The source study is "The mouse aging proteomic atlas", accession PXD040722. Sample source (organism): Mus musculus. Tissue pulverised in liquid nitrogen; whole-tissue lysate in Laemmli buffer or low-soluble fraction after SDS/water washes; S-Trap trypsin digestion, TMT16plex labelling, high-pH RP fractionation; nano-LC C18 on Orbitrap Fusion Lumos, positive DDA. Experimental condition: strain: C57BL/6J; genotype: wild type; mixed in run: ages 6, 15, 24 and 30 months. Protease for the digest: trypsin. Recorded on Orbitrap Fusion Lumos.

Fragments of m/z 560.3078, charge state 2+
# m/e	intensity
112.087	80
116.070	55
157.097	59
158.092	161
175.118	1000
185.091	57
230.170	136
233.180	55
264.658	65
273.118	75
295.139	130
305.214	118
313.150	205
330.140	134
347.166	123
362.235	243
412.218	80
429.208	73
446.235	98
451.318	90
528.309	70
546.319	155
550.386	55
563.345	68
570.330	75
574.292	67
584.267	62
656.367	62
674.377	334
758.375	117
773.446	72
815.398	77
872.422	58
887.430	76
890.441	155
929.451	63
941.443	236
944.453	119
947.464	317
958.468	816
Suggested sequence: (+304.21)-GPSQVGDR - 0.99
Share of listed intensity explained: 59%; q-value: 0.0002; Protein match: Acyl-coenzyme A thioesterase 11 (Acot11, Q8VHQ9); Taxon: Mus musculus; Measured neutral mass: 1118.601 Da
Annotated peaks: immonium R-NH3 = 112.087; internal-VG = 157.097; y1-NH3 = 158.092; y1 = 175.118; internal-PS = 185.091; y2-NH3 = 273.118; internal-PSQ-H2O = 295.139; cleaved tag = 305.214; internal-PSQ = 313.150; y3-NH3 = 330.140; y3 = 347.166; b1 = 362.235; internal-PSQV = 412.218; y4-NH3 = 429.208; y4 = 446.235; b3-H2O = 528.309; b3 = 546.319; y5 = 574.292; internal-PSQVGD = 584.267; b4-H2O = 656.367; b4 = 674.377; y7 = 758.375; b5 = 773.446